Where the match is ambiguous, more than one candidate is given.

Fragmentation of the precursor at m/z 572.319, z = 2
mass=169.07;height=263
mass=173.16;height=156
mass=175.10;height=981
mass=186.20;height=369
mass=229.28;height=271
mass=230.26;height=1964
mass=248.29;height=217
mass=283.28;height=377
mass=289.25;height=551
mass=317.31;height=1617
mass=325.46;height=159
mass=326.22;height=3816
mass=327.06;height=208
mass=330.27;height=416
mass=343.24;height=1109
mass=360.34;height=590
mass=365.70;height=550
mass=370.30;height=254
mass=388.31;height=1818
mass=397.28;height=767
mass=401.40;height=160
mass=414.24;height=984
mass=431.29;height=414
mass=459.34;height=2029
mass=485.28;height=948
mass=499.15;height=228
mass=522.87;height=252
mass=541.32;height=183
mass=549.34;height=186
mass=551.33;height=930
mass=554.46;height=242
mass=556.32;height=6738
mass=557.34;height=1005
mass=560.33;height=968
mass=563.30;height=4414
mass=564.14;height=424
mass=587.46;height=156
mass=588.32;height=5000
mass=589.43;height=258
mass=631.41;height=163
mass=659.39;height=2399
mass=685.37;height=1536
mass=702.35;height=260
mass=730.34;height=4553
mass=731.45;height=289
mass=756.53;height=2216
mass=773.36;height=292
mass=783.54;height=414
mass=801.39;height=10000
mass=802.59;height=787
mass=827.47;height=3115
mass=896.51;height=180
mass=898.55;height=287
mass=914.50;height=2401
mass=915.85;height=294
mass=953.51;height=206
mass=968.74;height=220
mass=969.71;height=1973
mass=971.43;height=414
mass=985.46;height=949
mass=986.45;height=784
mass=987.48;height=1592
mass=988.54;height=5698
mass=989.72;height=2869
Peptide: (tmt)-SAAEAAAPAR - confident
Explained intensity: 70%; Bonds covered: 9 of 9; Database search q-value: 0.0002; Source protein: Uncharacterized protein (PAPYR_13268, A0ABQ8U415); Organism: Paratrimastix pyriformis; Residues whose order the peaks leave open: none
Fragment matches:
mass=169.07;height=263 "unknown"
mass=173.16;height=156 "unknown"
mass=175.10;height=981 "y1"
mass=186.20;height=369 "unknown"
mass=229.28;height=271 "unknown"
mass=230.26;height=1964 "unknown"
mass=248.29;height=217 "unknown"
mass=283.28;height=377 "unknown"
mass=289.25;height=551 "a1"
mass=317.31;height=1617 "b1"
mass=325.46;height=159 "unknown"
mass=326.22;height=3816 "y3-NH3"
mass=327.06;height=208 "unknown"
mass=330.27;height=416 "unknown"
mass=343.24;height=1109 "y3"
mass=360.34;height=590 "a2"
mass=365.70;height=550 "unknown"
mass=370.30;height=254 "b2-H2O"
mass=388.31;height=1818 "b2"
mass=397.28;height=767 "y4-NH3"
mass=401.40;height=160 "unknown"
mass=414.24;height=984 "y4"
mass=431.29;height=414 "a3"
mass=459.34;height=2029 "b3"
mass=485.28;height=948 "y5"
mass=499.15;height=228 "unknown"
mass=522.87;height=252 "unknown"
mass=541.32;height=183 "unknown"
mass=549.34;height=186 "unknown"
mass=551.33;height=930 "unknown"
mass=554.46;height=242 "unknown"
mass=556.32;height=6738 "y6"
mass=557.34;height=1005 "y6 isotope"
mass=560.33;height=968 "a4"
mass=563.30;height=4414 "precursor-H2O++"
mass=564.14;height=424 "unknown"
mass=587.46;height=156 "unknown"
mass=588.32;height=5000 "b4"
mass=589.43;height=258 "b4 isotope"
mass=631.41;height=163 "unknown"
mass=659.39;height=2399 "b5"
mass=685.37;height=1536 "y7"
mass=702.35;height=260 "unknown"
mass=730.34;height=4553 "b6"
mass=731.45;height=289 "b6 isotope"
mass=756.53;height=2216 "y8"
mass=773.36;height=292 "unknown"
mass=783.54;height=414 "b7-H2O"
mass=801.39;height=10000 "b7"
mass=802.59;height=787 "b7 isotope"
mass=827.47;height=3115 "y9"
mass=896.51;height=180 "unknown"
mass=898.55;height=287 "b8"
mass=914.50;height=2401 "unknown"
mass=915.85;height=294 "unknown"
mass=953.51;height=206 "unknown"
mass=968.74;height=220 "unknown"
mass=969.71;height=1973 "unknown"
mass=971.43;height=414 "unknown"
mass=985.46;height=949 "unknown"
mass=986.45;height=784 "unknown"
mass=987.48;height=1592 "unknown"
mass=988.54;height=5698 "unknown"
mass=989.72;height=2869 "unknown"

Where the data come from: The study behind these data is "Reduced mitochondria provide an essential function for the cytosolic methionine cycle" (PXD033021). Organism of origin: Paratrimastix pyriformis. Experimental condition: material: cells; tmt channels: differential centrifugation subcellular fractions (LOPIT). The proteins had been digested by trypsin. Mass spectrometer Orbitrap Fusion, fragmentation CID. The fragment scans are low resolution (about ±0.5 m/z).